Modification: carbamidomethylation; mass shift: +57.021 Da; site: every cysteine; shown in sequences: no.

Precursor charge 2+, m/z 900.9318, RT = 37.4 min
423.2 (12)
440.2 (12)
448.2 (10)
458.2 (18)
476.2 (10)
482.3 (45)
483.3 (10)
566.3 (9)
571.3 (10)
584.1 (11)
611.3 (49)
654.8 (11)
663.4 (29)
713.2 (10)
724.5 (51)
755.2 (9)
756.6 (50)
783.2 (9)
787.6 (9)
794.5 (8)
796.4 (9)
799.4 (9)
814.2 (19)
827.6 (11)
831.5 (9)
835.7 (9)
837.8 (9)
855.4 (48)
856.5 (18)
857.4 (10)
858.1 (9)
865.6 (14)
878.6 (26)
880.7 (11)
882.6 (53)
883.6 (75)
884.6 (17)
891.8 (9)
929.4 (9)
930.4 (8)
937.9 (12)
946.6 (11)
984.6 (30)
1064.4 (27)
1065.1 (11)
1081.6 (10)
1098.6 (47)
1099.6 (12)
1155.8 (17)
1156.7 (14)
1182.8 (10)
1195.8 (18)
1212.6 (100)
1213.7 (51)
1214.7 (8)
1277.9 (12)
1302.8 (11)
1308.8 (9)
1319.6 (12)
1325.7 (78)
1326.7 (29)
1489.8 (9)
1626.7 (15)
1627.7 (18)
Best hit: SSDSVINNEMLEGLHR - 0.99
Theoretical neutral mass: 1799.8472 Da
Cleavages seen: 10 of 15
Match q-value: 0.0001
Protein: Kinetoplast polyadenylation/uridylation factor 2 (Tb11.01.5980, Q381Z9)
Precursor neutral mass: 1799.849 Da
Order taken from the database: S1-D3, S4-V5, G13-L14, H15-R16
Peak labels:
y10: 1212.6
y11: 1325.7
y10 iso1: 1213.7
y6: 724.5
y13 2+: 756.6
y5: 611.3
y7: 855.4
y9: 1098.6
y4: 482.3
y8: 984.6
y11 iso1: 1326.7
y11 2+: 663.4
y14 2+ or b15 2+: 814.2
y7 iso1: 856.5
b5-H2O: 458.2
b15 or y14: 1626.7
b12: 1319.6
y9 iso1: 1099.6
b9: 946.6
b6-H2O: 571.3
y4 iso1: 483.3
b5: 476.2
a5: 448.2
b9-NH3: 929.4
b8-H2O: 799.4
b14: 1489.8
parent-H2O 2+: 891.8

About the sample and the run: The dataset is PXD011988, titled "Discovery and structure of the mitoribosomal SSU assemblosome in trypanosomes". Origin (species): Trypanosoma brucei brucei TREU927. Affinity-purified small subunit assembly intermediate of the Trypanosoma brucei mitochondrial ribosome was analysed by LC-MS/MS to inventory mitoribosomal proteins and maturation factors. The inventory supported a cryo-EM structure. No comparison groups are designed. Conditions of this sample: strain: TREU927; material: affinity-purified mitoribosomal small subunit assembly intermediate. Digestion of the proteins employed trypsin. Note that the instrument was LTQ Orbitrap Elite. Low-resolution MS/MS; allow 0.5 m/z on fragment masses.